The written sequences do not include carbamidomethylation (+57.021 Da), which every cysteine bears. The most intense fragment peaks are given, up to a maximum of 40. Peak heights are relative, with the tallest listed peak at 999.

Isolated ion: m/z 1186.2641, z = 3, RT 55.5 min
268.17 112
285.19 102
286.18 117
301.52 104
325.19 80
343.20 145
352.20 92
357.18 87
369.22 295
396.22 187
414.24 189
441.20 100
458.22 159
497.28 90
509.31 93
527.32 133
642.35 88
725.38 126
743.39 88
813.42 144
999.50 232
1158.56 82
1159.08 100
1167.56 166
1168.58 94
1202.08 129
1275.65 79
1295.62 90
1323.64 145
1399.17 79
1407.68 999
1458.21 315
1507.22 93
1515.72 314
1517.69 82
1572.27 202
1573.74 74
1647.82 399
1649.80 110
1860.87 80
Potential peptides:
  ALTQLDTPAGSVSGATARPDGSVEYLWSSAAQPPR (probable, 90%)
Modifications: none | Formula: C154H242N44O53 | Theoretical neutral mass: 3555.7594 Da | Error: +3.1 ppm | Bond coverage: 14 of 34 | Measured neutral mass: 3555.770 Da | Order not fixed by the main ion series: A1-T3, P8-A9, G10-V12, G14-D20, G21-E24, Y25-L26, S28-A31, P33-R35
Ions assigned: y3+ (369.22), y4+ (497.28), y8+ (813.42), y9+ (999.50), y11+ (1275.65), y15+ (1647.82), y22++ (1158.56), y23++ (1202.08), y26++ (1323.64), y28++ (1407.68), y29++ (1458.21), y30++ (1515.72), y31++ (1572.27), b3+ (286.18), b4+ (414.24), b5+ (527.32), b6+ (642.35), b7+ (743.39), y3-NH3+ (352.20), y14-NH3+ (1573.74), y28-NH3++ (1399.17), y30-NH3++ (1507.22), b3-H2O+ (268.17), b4-H2O+ (396.22), b5-H2O+ (509.31), b7-H2O+ (725.38), LTQ-H2O internal (325.19), LTQ internal (343.20), QLD internal (357.18), TQLD internal (458.22)

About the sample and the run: Sampled organism(s): Streptomyces peucetius subsp. caesius. Cleaved with trypsin. Fragmentation: HCD; instrument: Q Exactive HF.